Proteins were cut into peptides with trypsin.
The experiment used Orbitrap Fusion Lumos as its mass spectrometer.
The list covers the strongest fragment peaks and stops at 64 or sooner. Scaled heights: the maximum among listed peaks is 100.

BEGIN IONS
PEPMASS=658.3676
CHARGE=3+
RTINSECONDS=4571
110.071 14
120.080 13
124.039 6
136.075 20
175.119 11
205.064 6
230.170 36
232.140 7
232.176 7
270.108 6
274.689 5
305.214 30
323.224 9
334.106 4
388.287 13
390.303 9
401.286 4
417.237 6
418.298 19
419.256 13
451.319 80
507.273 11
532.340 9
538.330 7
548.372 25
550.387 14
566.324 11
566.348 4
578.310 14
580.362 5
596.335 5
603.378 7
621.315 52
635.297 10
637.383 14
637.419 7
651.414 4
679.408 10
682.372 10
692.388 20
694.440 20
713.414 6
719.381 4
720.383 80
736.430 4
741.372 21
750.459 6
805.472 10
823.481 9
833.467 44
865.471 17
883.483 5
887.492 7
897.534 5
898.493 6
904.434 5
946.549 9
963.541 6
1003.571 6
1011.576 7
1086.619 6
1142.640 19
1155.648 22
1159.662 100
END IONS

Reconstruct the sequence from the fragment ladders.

At charge 3+, a precursor m/z of 658.3676 gives a neutral mass of 1972.081 Da.

y ions, from the C-terminus, starting at water plus a proton (19.018):
y1 451.319: +432.301 = K(+304.21)
y2 550.387: +99.068 = V
y3 637.419: +87.032 = S
y4 694.440: +57.021 = G
y5 823.481: +129.041 = E
What is left from the last y ion to MH+: 1149.61 = an unassigned stretch

The b ions, taken from the N-terminus, build up from a proton (1.007):
b2 507.273: +506.266 = perhaps A + M, or D + S, after taking off the terminal +304.21 (order unknown)
b3 621.315: +114.042 = N
b4 720.383: +99.068 = V
b5 833.467: +113.084 = L/I
b6 946.549: +113.082 = L/I
b7 1003.571: +57.022 = G

From b 1003.571, y 823.481 and the neutral mass: 147.04 = M(+15.99)

Together the steps give <506.266>NVLLGM[+15.9949]EGSVK[+304.2071], with each open stretch written as its mass. Any L could be I.

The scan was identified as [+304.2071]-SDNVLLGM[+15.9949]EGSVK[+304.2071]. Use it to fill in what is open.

[+304.2071]-SD accounts for the 506.266 gap (calc. 506.266).
Calculated mass 1972.080 Da; observed 1972.081 Da.

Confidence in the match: confident
Peak assignments:
305.214  intact tag
334.106  internal GM[+15.9949]E
451.319  y1
507.273  b2
550.387  y2
621.315  b3
637.419  y3
692.388  a4
694.440  y4
720.383  b4
805.472  y5-H2O
823.481  y5
833.467  b5
946.549  b6
963.541  y7-CH4SO
1003.571  b7